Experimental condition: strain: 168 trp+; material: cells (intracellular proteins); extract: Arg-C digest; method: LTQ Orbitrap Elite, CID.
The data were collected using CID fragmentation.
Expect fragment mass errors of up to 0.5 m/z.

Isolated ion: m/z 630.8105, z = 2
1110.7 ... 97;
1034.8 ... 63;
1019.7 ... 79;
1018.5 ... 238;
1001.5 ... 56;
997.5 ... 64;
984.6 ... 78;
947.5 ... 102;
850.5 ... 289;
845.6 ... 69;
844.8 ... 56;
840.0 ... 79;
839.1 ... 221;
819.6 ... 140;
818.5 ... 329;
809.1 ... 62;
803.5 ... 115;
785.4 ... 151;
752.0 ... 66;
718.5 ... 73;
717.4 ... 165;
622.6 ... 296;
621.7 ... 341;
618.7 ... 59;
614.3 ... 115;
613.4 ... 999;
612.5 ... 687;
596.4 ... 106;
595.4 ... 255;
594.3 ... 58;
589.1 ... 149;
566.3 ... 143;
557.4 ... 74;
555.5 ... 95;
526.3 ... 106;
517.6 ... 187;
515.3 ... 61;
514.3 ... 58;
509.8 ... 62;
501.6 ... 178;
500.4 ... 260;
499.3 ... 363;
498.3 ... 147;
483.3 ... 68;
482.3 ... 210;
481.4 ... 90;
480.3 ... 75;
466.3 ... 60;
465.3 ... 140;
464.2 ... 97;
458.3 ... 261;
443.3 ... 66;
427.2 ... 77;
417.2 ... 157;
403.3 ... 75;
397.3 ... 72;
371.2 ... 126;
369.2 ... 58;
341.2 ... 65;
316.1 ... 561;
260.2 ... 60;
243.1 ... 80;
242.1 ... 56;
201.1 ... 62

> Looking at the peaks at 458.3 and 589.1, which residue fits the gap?
The separation is 130.8, consistent with methionine (M) at residue mass 131.0.

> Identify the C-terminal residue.
Asparagine, symbol N.

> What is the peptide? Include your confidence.
EIAETKMPDLN, almost certain

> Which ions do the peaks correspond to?
y4 at 458.3, y5 at 589.1, y6 at 717.4, y7 at 818.5, y8 at 947.5, y9 at 1018.5, y9^2 at 509.8, y10^2 at 566.3, b2 at 243.1, b4 at 443.3, b7 at 803.5, y8-H2O^2 at 465.3, y9-NH3 at 1001.5, b5-H2O at 526.3, b7-H2O at 785.4, b9-H2O at 997.5, b9-H2O^2 at 499.3, parent-H2O^2 at 621.7, y6 isotope at 718.5, y7 isotope at 819.6, y9 isotope at 1019.7

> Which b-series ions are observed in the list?
b2, b4 and b7.